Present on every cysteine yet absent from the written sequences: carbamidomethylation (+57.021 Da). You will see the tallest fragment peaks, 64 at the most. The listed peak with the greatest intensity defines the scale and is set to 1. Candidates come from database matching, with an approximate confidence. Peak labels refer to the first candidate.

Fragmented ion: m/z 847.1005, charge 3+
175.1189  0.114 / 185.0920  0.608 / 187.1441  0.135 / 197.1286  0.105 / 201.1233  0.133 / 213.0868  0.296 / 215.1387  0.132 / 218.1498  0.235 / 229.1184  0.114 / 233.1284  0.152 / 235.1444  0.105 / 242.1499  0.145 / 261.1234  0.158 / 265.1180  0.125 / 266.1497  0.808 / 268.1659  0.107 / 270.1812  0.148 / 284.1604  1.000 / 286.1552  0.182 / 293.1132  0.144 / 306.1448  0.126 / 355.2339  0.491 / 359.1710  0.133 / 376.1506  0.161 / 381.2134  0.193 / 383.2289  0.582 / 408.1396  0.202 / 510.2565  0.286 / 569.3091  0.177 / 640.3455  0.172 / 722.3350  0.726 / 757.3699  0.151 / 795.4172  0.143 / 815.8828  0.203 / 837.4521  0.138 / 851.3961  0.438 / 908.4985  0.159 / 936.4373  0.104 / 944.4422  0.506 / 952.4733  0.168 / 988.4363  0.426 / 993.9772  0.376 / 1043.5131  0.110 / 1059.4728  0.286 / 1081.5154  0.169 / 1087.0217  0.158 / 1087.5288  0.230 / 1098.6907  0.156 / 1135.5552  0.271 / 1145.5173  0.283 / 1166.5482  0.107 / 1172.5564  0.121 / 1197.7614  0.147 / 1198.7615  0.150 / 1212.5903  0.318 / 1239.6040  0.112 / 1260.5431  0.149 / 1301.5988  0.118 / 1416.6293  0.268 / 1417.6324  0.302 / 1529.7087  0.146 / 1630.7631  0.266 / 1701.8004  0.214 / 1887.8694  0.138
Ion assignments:
218.1498 → y2
381.2134 → y3
510.2565 → y4
722.3350 → y6
988.4363 → y8
1059.4728 → y9
1172.5564 → y10
1301.5988 → y11
1416.6293 → y12
1529.7087 → y13
1630.7631 → y14
815.8828 → y14^2
1701.8004 → y15
851.3961 → y15^2
1887.8694 → y16
944.4422 → y16^2
993.9772 → y17^2
1043.5131 → y18^2
1087.0217 → y19^2
1135.5552 → y20^2
757.3699 → y20^3
270.1812 → b3
201.1233 → y2-NH3
266.1497 → internal PSV-H2O
268.1659 → internal GIP
284.1604 → internal PSV
359.1710 → internal WAT
383.2289 → internal PSVV
408.1396 → internal DEY
569.3091 → internal PSVVW
640.3455 → internal PSVVWA
1087.5288 → y19^2 M+1
1417.6324 → y12 M+1
Proposed peptide: VGIPSVVWATIDELAHQ(+0.98)PDEYAK (confidence 0.98)
Modifications: deamidation on Q17
Chemical formula: C116H175N27O37
Calculated monoisotopic mass: 2538.2642 Da
Matched intensity: 63%
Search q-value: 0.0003

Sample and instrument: The digesting enzyme was trypsin. Setup: Q Exactive, HCD.